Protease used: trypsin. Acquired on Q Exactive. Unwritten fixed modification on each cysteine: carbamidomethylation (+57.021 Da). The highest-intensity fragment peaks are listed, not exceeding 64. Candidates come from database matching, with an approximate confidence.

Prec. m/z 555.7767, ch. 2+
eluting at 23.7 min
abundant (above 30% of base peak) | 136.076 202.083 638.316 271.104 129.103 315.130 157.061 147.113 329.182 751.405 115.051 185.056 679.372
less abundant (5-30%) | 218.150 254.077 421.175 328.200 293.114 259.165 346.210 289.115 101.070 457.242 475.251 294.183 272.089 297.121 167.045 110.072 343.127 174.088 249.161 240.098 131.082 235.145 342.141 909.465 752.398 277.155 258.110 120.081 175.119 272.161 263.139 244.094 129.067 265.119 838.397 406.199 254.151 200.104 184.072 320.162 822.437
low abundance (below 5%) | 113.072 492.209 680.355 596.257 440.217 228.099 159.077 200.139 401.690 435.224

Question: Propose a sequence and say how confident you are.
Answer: SNSALYEQAK (0.99)

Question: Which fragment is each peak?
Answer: 101.070: imm Q, 129.103: y1-H2O, 131.082: internal SA-CO, 136.076: imm Y, 147.113: y1, 159.077: internal SA, 174.088: a2, 184.072: b2-H2O, 185.056: b2-NH3, 200.104: internal QA, 200.139: y2-H2O, 202.083: b2, 218.150: y2, 240.098: internal EQ-H2O, 249.161: internal LY-CO, 254.151: internal SAL-H2O, 258.110: internal EQ, 265.119: internal YE-CO, 271.104: b3-H2O, 272.089: b3-NH3, 272.161: internal SAL, 277.155: internal LY, 289.115: b3, 293.114: internal YE, 328.200: y3-H2O, 329.182: y3-NH3, 342.141: b4-H2O, 343.127: b4-NH3, 346.210: y3, 406.199: internal LYE, 421.175: internal YEQ, 435.224: internal SALY, 457.242: y4-H2O, 475.251: y4, 492.209: internal YEQA, 638.316: y5, 751.405: y6, 822.437: y7, 909.465: y8

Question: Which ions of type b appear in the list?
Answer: b2 and b3.